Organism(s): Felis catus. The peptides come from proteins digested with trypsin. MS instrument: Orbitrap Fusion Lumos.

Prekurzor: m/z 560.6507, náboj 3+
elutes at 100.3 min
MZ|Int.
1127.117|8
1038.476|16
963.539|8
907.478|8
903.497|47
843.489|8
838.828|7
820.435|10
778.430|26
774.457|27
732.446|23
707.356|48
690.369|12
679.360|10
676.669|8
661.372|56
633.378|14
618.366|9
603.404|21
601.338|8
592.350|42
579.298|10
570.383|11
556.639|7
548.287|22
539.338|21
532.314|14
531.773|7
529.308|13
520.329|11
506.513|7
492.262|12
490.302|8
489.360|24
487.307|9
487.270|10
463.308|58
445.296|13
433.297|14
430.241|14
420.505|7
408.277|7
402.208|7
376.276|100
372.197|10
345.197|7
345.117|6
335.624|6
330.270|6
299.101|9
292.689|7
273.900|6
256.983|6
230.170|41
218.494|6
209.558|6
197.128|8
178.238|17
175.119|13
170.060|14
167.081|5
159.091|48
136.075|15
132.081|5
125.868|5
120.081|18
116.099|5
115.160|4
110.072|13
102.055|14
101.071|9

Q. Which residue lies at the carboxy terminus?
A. The residue is lysine (K).

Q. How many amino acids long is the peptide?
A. Residues: 10.

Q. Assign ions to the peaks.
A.
| m/z | ion |
|---|---|
| 101.071 | imm. Q |
| 102.055 | imm. E |
| 120.081 | imm. F |
| 230.170 | intact tag |
| 345.197 | b(1) |
| 376.276 | y(1) |
| 489.360 | y(2) |
| 492.262 | b(2) |
| 579.298 | b(3) |
| 603.404 | y(3) |
| 679.360 | a(4) |
| 707.356 | b(4) |
| 732.446 | y(4) |
| 820.435 | b(5) |

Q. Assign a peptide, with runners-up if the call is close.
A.
1. (+229.16)-DFSQLQENLK(+229.16) - 0.99
Another precursor seems to contribute: (+229.16)-SSSGLLEWESK(+229.16) (3+), giving y(2) 463.308, b(4) 548.287, y(3) 592.350, b(5) 661.372, b(6) 774.457, y(4) 778.430, b(7) 903.497, y(5) 907.478